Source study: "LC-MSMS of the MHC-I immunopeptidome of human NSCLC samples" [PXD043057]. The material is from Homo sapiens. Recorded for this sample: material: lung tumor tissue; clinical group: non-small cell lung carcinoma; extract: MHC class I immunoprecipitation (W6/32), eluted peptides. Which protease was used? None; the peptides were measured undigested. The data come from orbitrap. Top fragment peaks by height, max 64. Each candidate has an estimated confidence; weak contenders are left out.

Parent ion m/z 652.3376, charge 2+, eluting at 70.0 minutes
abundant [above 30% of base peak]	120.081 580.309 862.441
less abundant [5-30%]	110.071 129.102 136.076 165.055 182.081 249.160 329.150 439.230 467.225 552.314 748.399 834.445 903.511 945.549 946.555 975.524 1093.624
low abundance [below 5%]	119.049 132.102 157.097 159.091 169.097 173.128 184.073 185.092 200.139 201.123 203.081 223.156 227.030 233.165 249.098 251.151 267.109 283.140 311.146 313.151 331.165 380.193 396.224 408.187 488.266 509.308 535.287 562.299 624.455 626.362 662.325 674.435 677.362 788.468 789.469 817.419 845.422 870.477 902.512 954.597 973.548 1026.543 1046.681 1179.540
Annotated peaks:
y1	182.081
y2	329.150
b2	201.123
b4	467.225
b5	580.309
b6	677.362
b7	748.399
b8	862.441
b9	975.524
b9++	488.266
b5-H2O	562.299
b8-NH3	845.422
a2	173.128
a4	439.230
a5	552.314
a8	834.445
int(PA)	169.097
int(HL-CO)	223.156
int(EH-H2O)	249.098
int(HL)	251.151
int(EH)	267.109
int(PAN)	283.140
int(LEH)	380.193
int(LPAN)	396.224
imm H	110.071
imm F	120.081
imm Y	136.076
Top hit: SLEHLPANLFY
Certainty: near certain
Modified residues: none
Formula: C62H90N14O17
Intensity explained: 75%
Backbone bonds with an ion: 8 of 10
Protein's organism: Homo sapiens